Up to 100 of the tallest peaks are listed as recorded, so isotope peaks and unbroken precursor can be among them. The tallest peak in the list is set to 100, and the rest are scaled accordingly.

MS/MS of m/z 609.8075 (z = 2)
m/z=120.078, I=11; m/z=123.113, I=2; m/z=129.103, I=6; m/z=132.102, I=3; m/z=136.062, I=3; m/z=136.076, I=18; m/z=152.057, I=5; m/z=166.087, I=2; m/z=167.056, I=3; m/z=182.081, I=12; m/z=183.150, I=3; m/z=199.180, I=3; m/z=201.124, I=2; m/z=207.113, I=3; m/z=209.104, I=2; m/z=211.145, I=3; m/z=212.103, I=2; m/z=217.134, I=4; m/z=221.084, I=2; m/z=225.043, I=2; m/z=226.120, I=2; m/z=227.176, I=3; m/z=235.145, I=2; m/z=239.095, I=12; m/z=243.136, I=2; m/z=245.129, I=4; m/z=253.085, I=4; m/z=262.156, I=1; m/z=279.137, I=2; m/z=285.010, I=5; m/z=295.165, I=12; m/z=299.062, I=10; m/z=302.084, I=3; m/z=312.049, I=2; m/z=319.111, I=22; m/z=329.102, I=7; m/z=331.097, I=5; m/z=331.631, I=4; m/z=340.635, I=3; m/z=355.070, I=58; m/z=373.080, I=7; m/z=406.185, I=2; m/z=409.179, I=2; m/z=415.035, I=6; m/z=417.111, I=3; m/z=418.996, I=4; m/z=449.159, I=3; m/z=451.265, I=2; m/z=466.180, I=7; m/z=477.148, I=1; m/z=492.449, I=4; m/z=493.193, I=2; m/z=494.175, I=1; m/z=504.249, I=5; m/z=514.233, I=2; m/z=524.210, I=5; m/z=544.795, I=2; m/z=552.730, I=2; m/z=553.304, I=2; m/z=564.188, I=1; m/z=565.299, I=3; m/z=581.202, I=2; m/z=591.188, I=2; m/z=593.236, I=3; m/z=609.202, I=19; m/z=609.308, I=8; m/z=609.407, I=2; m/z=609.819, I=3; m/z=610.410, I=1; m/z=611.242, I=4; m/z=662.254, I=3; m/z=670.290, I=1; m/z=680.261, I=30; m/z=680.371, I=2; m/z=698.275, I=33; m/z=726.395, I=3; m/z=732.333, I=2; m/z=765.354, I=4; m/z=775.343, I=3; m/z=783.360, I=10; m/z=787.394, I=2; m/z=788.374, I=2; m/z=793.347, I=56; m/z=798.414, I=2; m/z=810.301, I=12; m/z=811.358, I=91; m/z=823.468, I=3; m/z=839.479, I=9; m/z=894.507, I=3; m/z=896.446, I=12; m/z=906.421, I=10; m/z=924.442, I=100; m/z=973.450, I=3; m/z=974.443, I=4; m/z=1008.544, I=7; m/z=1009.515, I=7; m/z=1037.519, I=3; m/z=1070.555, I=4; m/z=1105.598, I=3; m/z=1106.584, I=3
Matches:
- HAAEDSSLLIY	confident, 99%
Formula: C54H83N13O19 | Calculated mass: 1217.5928 Da | Precursor error: +6.3 ppm | From protein: Little elongation complex subunit 2 (ICE2, Q659A1) | Residues: 864-874 | Taxon: Homo sapiens | Neutral mass: 1217.600 Da | Stretches of unproven order: H1-A2, A3-E4
Matched peaks: 182.081 (y1+); 295.165 (y2+); 209.104 (b2+); 409.179 (b4+); 524.210 (b5+); 698.275 (b7+); 811.358 (b8+); 406.185 (b8++); 924.442 (b9+); 1037.519 (b10+); 593.236 (b6-H2O+); 680.261 (b7-H2O+); 340.635 (b7-H2O++); 793.347 (b8-H2O+); 783.360 (a8+); 896.446 (a9+); 199.180 (LL-CO internal); 201.124 (SL internal); 227.176 (LL internal); 136.076 (immonium Y)

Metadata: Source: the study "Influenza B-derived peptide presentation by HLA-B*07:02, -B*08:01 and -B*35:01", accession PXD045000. Taxonomy: Homo sapiens. Proteolytic digestion was not part of the sample preparation. Source instrument: Q Exactive.